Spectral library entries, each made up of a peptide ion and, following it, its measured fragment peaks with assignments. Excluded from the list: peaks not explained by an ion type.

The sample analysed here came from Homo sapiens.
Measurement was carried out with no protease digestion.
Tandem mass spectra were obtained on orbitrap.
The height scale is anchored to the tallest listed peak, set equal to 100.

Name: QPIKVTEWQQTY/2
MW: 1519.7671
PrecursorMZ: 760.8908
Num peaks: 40
136.076 71 immonium Y
159.092 100 immonium W
182.082 69 y1
183.150 9 int(PI-CO)
208.109 30 b2-H2O
209.093 10 b2-NH3
211.145 5 int(PI)
212.104 17 int(QT-H2O)
213.088 12 int(TE-H2O)
226.119 9 b2
230.114 9 int(QT)
231.098 9 int(TE)
242.187 18 int(IK)
257.125 12 int(QQ)
265.119 12 y2-H2O
283.130 43 y2
315.146 21 int(WQ)
321.194 10 b3-H2O
330.167 5 int(VTE)
339.204 13 b3
393.178 30 y3-H2O
417.178 10 int(TEW)
443.205 6 int(WQQ)
449.288 10 b4-H2O
450.272 10 b4-NH3
458.262 6 int(KVTE)
521.236 8 y4-H2O
545.238 5 int(TEWQ)
548.356 11 b5-H2O
549.341 44 b5-NH3
649.405 7 b6-H2O
650.388 14 b6-NH3
778.447 33 b7-H2O
779.434 44 b7-NH3
964.529 47 b8-H2O
965.520 20 b8-NH3
982.542 10 b8
1092.587 74 b9-H2O
1110.602 5 b9
1220.641 26 b10-H2O
Assignment confidence: secure, 99%

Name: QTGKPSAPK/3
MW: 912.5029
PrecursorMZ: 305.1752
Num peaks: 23
70.066 60 immonium P
74.061 8 y1 2+
84.045 22 immonium Q-NH3
84.081 87 immonium K-NH3
101.072 10 a1
129.103 100 y1-H2O
130.087 26 y1-NH3
147.113 32 y1
212.104 8 b2-H2O
213.088 4 b2-NH3
226.155 9 y2-H2O
244.166 40 y2
247.641 6 b5-H2O 2+
250.148 21 y5 2+
297.193 5 y3-H2O
315.203 9 y3
326.676 6 b7-H2O 2+
327.167 6 b7-NH3 2+
342.705 6 y7 2+
397.220 8 b4-H2O
402.235 13 y4
415.230 15 b4
499.288 57 y5
Assignment confidence: secure, 99%

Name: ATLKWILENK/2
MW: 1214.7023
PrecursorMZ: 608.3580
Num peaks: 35
84.045 4 immonium E-H2O
84.081 27 immonium K-NH3
86.097 54 immonium L/I
87.056 4 immonium N
102.055 5 immonium E
129.103 78 y1-H2O
130.087 7 y1-NH3
145.097 5 a2
147.113 9 y1
155.082 5 b2-H2O
159.092 6 immonium W
173.092 7 b2
244.129 8 y2-NH3
261.156 26 y2
268.166 10 b3-H2O
300.171 3 y5-NH3 2+
372.188 5 y3-H2O
390.198 7 y3
414.271 4 b4
503.283 16 y4
541.350 4 int(LKWI)
572.354 3 a5
582.340 5 b5-H2O
600.354 12 b5
616.368 16 y5
713.436 12 b6
785.423 4 y6-NH3
802.447 57 y6
913.514 5 y7-NH3
930.542 38 y7
937.548 3 b8-H2O
955.556 10 b8
1043.621 22 y8
1144.672 10 y9
1215.710 100 precursor
Assignment confidence: secure, 99%

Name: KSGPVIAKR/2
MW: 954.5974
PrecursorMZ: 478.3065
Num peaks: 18
70.066 5 immonium P
72.081 2 immonium V
84.081 45 immonium K-NH3
86.097 2 immonium L/I
101.108 5 a1
175.119 7 y1
198.124 4 b2-H2O
216.134 4 b2
256.130 1 b3-NH3
374.250 3 y3
469.305 6 precursor-H2O 2+
487.335 4 y4
586.405 2 y5
683.458 11 y6
740.478 30 y7
781.488 2 b8
827.511 37 y8
955.599 100 precursor
Assignment confidence: secure, 99%

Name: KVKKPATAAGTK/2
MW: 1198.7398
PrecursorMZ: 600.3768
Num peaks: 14
84.081 11 immonium K-NH3
129.103 30 y1-H2O
147.113 1 y1
228.171 3 b2
356.266 3 b3
484.362 3 b4
698.382 1 y8-H2O
716.394 26 y8
844.489 9 y9
895.570 1 b9
972.584 15 y10
1053.640 1 b11
1071.653 7 y11
1199.746 100 precursor
Assignment confidence: secure, 99%

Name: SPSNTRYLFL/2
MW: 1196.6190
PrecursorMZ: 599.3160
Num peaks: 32
86.097 52 immonium L/I
120.081 92 immonium F
132.102 16 y1
136.076 23 immonium Y
157.097 37 a2
185.092 26 b2
249.159 4 int(YL-CO)
254.112 3 b3-H2O
261.159 4 y2-H2O
272.123 4 b3
277.155 4 int(YL)
279.170 41 y2
299.135 2 int(PSN)
368.156 2 b4-H2O
451.227 3 b8-H2O 2+
525.258 3 b9-NH3 2+
547.288 3 y9-NH3 2+
590.312 3 precursor-H2O 2+
643.314 10 b6
711.416 10 y5
806.375 38 b7
812.464 17 y6
891.463 69 a8
902.433 8 b8-NH3
919.461 100 b8
926.510 34 y7
995.528 2 y8-H2O
996.517 4 y8-NH3
1013.537 88 y8
1038.529 19 a9
1066.527 20 b9
1110.592 24 y9
Assignment confidence: secure, 99%